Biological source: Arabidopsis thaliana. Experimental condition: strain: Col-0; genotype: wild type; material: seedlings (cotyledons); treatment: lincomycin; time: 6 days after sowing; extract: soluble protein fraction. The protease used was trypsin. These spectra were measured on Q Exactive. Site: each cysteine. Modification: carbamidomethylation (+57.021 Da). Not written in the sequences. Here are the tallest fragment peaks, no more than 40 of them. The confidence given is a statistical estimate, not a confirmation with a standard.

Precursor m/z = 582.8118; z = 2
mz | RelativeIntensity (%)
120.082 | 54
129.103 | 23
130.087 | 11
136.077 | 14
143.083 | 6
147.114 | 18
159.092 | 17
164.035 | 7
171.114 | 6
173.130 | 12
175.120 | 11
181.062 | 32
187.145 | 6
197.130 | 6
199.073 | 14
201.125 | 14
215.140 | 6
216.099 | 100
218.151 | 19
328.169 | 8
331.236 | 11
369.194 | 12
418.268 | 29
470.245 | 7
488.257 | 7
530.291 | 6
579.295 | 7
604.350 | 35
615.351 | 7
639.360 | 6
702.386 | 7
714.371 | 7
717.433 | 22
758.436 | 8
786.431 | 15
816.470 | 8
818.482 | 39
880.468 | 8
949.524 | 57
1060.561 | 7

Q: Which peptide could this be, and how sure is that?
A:
1. SQMTLWSIAK | secure, 99%

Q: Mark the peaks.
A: y(1)-H2O 129.103, y(1)-NH3 130.087, y(1) 147.114, immonium W 159.092, internal TL-CO 187.145, internal TL-H2O 197.130, b(2)-NH3 199.073, y(2)-NH3 201.125, internal TL 215.140, b(2) 216.099, y(2) 218.151, y(3) 331.236, y(4) 418.268, internal TLWS 488.257, y(9)-H2O^2 530.291, y(5) 604.350, y(6) 717.433, y(7) 818.482, y(8) 949.524, y(9)-NH3 1060.561

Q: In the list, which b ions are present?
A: b2.

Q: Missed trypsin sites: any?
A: None were missed.

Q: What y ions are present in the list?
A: y1, y2, y3, y4, y5, y6, y7 and y8.

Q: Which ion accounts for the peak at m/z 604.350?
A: Peak m/z 604.350 -> y(5): the last 5 residues (WSIAK), charge 1+.